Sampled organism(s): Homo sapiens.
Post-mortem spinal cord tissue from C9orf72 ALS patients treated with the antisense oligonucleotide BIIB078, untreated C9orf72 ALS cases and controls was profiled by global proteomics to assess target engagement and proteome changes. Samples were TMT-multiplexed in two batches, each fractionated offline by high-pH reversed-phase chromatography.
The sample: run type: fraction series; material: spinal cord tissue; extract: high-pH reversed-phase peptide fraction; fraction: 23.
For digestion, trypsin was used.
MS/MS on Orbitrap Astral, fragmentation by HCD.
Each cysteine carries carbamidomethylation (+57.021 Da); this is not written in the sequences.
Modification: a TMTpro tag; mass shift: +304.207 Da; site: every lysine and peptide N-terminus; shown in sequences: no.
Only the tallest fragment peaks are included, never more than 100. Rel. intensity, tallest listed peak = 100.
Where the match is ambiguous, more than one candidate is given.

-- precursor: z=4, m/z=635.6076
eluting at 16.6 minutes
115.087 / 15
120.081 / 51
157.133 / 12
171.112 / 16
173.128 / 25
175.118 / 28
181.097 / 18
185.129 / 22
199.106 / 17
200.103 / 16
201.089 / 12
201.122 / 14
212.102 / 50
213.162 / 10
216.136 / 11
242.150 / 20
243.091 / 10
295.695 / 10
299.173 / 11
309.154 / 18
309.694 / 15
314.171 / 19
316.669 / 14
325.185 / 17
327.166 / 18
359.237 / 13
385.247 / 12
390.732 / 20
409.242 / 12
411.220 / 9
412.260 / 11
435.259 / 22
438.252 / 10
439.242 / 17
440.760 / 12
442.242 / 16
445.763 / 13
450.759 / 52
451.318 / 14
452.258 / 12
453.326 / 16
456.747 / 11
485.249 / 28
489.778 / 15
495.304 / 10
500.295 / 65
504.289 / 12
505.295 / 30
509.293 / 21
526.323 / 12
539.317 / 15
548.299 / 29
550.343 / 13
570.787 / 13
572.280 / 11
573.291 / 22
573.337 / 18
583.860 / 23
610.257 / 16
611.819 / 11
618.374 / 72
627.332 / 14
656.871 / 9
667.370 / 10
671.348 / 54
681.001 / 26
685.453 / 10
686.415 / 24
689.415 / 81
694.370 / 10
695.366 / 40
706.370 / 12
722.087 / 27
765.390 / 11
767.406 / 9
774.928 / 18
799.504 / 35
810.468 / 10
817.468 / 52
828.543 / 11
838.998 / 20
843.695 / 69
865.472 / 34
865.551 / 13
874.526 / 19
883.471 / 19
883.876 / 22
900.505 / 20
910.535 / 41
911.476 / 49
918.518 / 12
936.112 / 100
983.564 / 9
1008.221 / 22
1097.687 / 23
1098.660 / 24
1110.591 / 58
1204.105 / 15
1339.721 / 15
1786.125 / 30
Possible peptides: {"EALAQTVLAEVPTQLVSYFR": "confident"}
Chemical formula: C110[13C]7H188N26[15N]2O34
Matched intensity: 26%
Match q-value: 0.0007
From protein: Copine-1 (CPNE1, Q99829)
Species: Homo sapiens
Marked peaks: {"175.118": "y1 +R", "485.249": "y3 +YF", "572.280": "y4 +S", "671.348": "y5 +V", "456.747": "y7^2+ +QL", "1110.591": "y9 +PT", "505.295": "b2 +EA", "618.374": "b3 +L", "689.415": "b4 +A", "817.468": "b5 +Q", "918.518": "b6 +T", "767.406": "y6-NH3", "900.505": "b6-H2O", "309.154": "int(PTQ-H2O)", "314.171": "int(LAE)", "327.166": "int(PTQ)", "539.317": "int(PTQLV)", "120.081": "immonium F"}
Probably mixed in: NEFIGLQLLDVLAR, 3+, precursor 635.71. Ions: y3 359.237, b2 548.299, y6 686.415, b3 695.366, y7 799.504, b5 865.472